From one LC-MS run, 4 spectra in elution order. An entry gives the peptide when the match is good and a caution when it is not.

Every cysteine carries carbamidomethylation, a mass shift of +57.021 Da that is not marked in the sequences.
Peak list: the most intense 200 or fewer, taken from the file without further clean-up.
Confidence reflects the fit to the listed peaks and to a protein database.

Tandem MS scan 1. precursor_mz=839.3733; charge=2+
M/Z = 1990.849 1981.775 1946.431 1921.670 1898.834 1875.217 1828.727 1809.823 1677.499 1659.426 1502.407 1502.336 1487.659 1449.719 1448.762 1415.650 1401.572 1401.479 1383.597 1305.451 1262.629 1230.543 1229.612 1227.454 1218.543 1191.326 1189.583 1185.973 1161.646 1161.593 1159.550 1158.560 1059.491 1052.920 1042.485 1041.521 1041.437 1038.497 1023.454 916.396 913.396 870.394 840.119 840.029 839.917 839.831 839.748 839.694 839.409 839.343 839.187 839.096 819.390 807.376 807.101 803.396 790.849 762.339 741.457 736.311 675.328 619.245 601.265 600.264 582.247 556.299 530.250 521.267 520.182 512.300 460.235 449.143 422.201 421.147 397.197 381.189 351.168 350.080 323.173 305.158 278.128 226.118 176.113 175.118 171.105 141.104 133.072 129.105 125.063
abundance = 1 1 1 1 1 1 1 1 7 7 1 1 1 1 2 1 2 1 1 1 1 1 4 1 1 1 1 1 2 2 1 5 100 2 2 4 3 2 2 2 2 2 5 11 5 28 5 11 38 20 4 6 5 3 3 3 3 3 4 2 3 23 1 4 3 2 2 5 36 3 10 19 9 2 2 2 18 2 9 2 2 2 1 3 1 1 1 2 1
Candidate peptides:
- [-17.0265]-QAS[+79.9663]VAVPEASGGTPSEK [90%]
Modified residues: cyclisation to pyroglutamate on the N-terminus and phosphorylation on S3; Chemical formula: C67H109N18O30P; Intensity explained: 48%; Bond coverage: 7 of 16
Matched peaks: 350.080: b3, 351.168: b4-H3PO4, 421.147: a4, 422.201: b5-H3PO4, 449.143: b4, 460.235: y4, 520.182: b5, 521.267: b6-H3PO4, 530.250: y11²⁺, 619.245: b6, 675.328: y7, 916.396: b9, 1042.485: y11-NH3, 1059.491: y11, 1158.560: y12, 1229.612: y13

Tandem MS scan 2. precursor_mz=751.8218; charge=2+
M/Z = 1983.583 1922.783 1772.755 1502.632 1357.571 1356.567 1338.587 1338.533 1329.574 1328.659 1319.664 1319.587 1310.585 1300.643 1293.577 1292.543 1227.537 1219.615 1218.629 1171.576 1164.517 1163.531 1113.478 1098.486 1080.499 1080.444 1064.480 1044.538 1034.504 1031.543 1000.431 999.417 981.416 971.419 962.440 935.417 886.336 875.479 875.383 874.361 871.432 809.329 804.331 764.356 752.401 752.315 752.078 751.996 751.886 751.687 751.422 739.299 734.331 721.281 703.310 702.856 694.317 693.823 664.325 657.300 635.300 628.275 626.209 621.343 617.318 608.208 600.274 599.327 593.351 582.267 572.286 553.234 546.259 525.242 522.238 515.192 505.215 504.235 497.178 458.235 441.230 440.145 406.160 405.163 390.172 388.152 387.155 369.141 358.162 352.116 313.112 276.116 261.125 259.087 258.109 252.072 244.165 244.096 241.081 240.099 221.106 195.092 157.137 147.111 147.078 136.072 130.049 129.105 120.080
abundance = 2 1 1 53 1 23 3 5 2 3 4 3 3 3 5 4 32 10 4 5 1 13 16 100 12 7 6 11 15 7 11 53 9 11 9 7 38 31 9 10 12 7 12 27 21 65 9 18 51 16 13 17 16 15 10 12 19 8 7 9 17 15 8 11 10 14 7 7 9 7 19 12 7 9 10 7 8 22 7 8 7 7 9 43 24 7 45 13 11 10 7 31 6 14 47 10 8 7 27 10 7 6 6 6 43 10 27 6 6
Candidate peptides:
- ELSSSGTS[+79.9663]GIEGNGK [65%]
- ELSSSGT[+79.9663]SGIEGNGK [20%]
Too few site-determining ions to place the modification firmly.
Matched peaks (first sequence): 129.105: y1-H2O, 147.111: y1, 504.235: b5, 599.327: y6-H2O, 617.318: y6, 886.336: b9, 971.419: a10, 981.416: y10-H2O, 999.417: b10, 1338.533: b14-H2O, 1356.567: y14-NH3, 1357.571: y14-NH3 M+1

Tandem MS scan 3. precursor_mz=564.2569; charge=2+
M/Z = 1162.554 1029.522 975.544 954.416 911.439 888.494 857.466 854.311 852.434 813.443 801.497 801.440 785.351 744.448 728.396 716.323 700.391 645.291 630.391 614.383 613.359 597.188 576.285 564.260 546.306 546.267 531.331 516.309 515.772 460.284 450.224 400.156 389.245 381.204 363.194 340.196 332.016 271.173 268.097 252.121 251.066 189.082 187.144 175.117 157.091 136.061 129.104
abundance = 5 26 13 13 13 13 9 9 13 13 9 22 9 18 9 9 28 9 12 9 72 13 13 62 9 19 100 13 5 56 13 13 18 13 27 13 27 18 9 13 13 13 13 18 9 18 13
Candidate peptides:
- SES[+79.9663]NVAATLR [95%]
Modified residues: phosphorylation on S3; Chemical formula: C42H75N14O20P; Intensity explained: 40%; Bond coverage: 7 of 9
Matched peaks: 175.117: y1, 271.173: y2-NH3, 389.245: y3, 460.284: y4, 531.331: y5, 597.188: b5, 613.359: y6-NH3, 630.391: y6, 744.448: y7, 813.443: y8-H3PO4, 911.439: y8

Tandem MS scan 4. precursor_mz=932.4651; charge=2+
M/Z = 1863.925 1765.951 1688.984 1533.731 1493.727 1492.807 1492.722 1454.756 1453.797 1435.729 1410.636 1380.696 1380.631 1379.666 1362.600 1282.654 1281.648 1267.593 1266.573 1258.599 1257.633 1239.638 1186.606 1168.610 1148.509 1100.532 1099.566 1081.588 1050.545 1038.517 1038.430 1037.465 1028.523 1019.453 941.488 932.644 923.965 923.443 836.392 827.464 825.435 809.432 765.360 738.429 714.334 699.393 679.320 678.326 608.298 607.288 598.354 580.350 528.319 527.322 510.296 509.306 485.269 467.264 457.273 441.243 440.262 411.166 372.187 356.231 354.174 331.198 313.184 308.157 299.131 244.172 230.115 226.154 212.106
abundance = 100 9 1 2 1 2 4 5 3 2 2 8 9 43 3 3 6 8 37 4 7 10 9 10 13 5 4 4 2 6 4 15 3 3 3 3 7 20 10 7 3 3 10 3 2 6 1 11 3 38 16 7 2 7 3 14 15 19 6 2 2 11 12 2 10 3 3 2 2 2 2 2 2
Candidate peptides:
- AAQTIITQNSASAPVS[+79.9663]PK [99%]
Modified residues: phosphorylation on S16; Chemical formula: C76H131N22O30P; Intensity explained: 79%; Bond coverage: 11 of 17
Matched peaks: 226.154: y2-H2O, 230.115: QT internal, 313.184: y3-H3PO4, 354.174: b4-H2O, 372.187: b4, 411.166: y3, 457.273: a5, 467.264: b5-H2O, 485.269: b5, 509.306: y5-H3PO4, 580.350: b6-H2O, 598.354: b6, 607.288: y5, 678.326: y6, 699.393: b7, 765.360: y7, 825.435: y9-H3PO4, 827.464: b8, 836.392: y8, 923.443: precursor-H2O²⁺, 923.965: precursor-NH3²⁺, 941.488: b9, 1019.453: y10-H2O, 1028.523: b10, 1037.465: y10, 1099.566: b11, 1148.509: y11-NH3, 1168.610: b12-H2O, 1186.606: b12, 1239.638: b13-H2O, 1257.633: b13, 1266.573: y12, 1379.666: y13, 1435.729: b15-H2O, 1492.722: y14, 1493.727: y14 M+1, 1863.925: precursor

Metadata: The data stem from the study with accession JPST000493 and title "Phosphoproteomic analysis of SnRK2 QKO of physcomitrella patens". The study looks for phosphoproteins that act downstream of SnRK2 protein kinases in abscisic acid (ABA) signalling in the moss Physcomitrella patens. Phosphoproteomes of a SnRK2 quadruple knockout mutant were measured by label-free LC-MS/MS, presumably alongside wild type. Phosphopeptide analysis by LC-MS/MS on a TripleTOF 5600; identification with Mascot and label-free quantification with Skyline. Conditions of this sample: organism: Physcomitrella patens. The digest was prepared with trypsin. For these measurements the instrument was TripleTOF 5600.